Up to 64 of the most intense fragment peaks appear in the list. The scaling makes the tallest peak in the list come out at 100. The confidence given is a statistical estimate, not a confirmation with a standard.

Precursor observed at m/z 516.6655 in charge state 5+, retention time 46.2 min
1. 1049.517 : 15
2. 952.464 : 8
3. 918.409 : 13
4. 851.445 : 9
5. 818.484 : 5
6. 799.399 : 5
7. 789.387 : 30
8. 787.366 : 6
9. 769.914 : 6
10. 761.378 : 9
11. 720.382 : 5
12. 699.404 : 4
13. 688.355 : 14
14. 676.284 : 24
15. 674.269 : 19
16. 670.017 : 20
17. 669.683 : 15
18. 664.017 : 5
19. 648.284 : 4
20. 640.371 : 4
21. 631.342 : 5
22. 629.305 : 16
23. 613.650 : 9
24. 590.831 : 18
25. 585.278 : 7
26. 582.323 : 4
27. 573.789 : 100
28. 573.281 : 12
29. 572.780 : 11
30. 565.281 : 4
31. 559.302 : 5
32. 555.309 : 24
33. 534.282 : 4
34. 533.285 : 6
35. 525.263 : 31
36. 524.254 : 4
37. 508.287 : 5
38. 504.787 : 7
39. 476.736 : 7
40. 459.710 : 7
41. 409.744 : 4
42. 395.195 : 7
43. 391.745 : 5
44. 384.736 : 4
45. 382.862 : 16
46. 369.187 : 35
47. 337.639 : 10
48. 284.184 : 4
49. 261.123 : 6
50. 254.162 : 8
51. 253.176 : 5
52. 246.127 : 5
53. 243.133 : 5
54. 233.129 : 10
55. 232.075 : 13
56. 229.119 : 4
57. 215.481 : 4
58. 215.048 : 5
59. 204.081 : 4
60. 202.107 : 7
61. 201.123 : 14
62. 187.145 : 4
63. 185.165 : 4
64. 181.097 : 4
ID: AC[+57.0215]IDIPAHYVC[+57.0215]VATGSRPNRPPK (90%)
Modified residues: carbamidomethylation on C2 and carbamidomethylation on C11
Elemental formula: C111H179N35O32S2
Calculated mass: 2578.2897 Da
Precursor mass error: +0.6 ppm
Intensity explained: 20%
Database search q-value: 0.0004
Protein: Soluble pyridine nucleotide transhydrogenase (Esi_0014_0002, D8LER9)
Protein positions: 64-86
Neutral mass: 2578.291 Da
Order taken from the database: A1-C2, I3-I5, P6-A7, G15-K23
Peak labels:
204.081 → a2
232.075 → b2
504.787 → y9++
555.309 → y10++
582.323 → y11-NH3++
590.831 → y11++
613.650 → y16+++
640.371 → y12++
669.683 → y18+++
670.017 → y18+++ 13C
720.382 → y13++
769.914 → y14++
851.445 → y15++

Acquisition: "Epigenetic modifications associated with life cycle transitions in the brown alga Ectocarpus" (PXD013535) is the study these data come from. Material from Ectocarpus siliculosus was analysed. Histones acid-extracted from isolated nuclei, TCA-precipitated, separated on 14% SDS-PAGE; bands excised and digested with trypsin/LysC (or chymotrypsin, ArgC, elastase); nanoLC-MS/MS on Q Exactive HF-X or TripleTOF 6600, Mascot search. Sample conditions: strain: Ec32; material: histones from isolated nuclei; extract: acid-extracted histones, SDS-PAGE gel band, protease digest. Protease for the digest: trypsin. Acquired on Q Exactive HF-X with HCD.